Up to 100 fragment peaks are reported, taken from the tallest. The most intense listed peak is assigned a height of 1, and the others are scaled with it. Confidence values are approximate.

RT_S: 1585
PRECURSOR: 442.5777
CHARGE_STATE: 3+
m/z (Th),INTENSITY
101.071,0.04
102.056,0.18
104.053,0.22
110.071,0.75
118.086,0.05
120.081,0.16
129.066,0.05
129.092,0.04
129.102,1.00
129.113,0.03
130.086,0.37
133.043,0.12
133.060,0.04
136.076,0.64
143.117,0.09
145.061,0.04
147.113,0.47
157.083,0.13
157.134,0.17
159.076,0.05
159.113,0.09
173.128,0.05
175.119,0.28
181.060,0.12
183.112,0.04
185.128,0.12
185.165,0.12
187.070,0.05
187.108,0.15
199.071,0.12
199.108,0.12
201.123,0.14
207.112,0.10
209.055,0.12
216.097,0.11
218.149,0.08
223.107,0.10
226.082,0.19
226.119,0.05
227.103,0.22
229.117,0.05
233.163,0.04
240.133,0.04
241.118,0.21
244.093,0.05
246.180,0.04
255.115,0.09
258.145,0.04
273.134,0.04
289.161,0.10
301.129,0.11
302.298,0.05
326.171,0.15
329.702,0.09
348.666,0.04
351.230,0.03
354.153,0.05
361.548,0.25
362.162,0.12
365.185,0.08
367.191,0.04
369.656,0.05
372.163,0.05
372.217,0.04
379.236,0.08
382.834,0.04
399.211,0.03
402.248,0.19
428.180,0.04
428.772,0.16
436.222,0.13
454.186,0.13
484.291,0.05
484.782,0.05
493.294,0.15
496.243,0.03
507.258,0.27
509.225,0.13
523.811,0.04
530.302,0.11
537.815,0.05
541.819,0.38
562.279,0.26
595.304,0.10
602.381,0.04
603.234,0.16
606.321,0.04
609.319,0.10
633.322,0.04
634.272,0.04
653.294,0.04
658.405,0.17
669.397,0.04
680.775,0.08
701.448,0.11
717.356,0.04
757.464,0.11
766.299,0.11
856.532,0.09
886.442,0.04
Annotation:
129.10 → y1-H2O
147.11 → y1
541.82 → y9++
130.09 → y1-NH3
361.55 → y9+++
226.08 → b2-H2O
102.06 → a1
658.41 → y5
428.77 → y7++
326.17 → int(PEV)
493.29 → y8++
757.46 → y6
216.10 → a2
329.70 → y5++
856.53 → y7
379.24 → y6++
244.09 → b2
484.29 → y8-H2O++
484.78 → y8-NH3++
101.07 → Q immonium
399.21 → int(RQN)
129.11 → R immonium
Top candidate: ENPEVVRQNIK
Assignment confidence: 0.90
Alternatives: n/a
Modified residues: none | Monoisotopic mass: 1324.7099 Da | Share of listed intensity explained: 34% | Backbone bonds with an ion: 6 of 10 | Precursor neutral mass: 1324.711 Da

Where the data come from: The sample was digested using trypsin.